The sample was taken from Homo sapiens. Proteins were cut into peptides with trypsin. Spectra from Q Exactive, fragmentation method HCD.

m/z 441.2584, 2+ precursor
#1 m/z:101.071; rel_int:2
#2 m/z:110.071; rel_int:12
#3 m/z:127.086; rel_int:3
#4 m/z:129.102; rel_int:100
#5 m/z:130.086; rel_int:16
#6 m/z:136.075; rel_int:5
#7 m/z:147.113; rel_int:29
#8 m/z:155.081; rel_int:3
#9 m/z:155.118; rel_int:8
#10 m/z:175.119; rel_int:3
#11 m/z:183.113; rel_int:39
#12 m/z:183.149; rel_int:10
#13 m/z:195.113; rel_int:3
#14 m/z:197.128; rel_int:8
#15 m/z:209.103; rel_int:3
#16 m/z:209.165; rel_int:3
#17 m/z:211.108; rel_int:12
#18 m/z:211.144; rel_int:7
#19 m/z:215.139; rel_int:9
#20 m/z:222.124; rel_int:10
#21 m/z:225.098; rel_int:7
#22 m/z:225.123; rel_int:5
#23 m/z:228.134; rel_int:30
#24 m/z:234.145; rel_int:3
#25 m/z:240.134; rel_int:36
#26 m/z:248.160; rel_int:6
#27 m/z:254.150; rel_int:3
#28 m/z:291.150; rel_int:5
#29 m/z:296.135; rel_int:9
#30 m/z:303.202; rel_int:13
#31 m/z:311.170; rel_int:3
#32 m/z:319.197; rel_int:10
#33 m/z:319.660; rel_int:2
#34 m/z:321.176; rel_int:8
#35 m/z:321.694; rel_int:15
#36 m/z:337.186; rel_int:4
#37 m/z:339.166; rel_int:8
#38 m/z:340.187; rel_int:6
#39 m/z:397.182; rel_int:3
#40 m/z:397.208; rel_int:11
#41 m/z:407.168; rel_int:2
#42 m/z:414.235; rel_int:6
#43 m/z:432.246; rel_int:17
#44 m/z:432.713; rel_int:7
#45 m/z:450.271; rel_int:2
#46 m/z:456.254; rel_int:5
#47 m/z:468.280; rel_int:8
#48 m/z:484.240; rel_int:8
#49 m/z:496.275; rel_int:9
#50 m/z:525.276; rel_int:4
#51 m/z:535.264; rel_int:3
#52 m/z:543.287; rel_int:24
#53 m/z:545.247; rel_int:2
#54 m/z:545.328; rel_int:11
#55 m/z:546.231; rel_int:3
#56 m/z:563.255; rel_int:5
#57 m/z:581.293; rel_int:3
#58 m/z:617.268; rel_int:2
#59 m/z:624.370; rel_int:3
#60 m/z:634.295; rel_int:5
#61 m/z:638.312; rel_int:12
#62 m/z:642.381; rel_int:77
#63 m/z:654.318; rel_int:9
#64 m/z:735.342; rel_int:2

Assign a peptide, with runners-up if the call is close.
(pyro)-QKPIEGVK (prob. 99%)

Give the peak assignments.
- 101.071: imm(Q)
- 129.102: y(1)-H2O
- 130.086: y(1)-NH3
- 147.113: y(1)
- 222.124: b(2)-H2O
- 240.134: b(2)
- 303.202: y(3)
- 321.694: y(6)++
- 337.186: b(3)
- 340.187: int PIE
- 397.208: int PIEG
- 414.235: y(4)-H2O
- 432.246: y(4)
- 450.271: b(4)
- 468.280: int KPIE
- 496.275: int PIEGV
- 545.328: y(5)
- 624.370: y(6)-H2O
- 642.381: y(6)

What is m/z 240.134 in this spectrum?
The ion at m/z 240.134 is b(2), corresponding to the first 2 residues (QK), charge 1+.

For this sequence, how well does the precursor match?
From the calculated m/z, 441.2582, an error of +0.5 ppm follows.

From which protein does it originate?
Iron-sulfur cluster transfer protein NUBPL (NUBPL, Q8TB37), residues 60 to 67.

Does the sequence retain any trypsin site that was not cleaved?
There are none.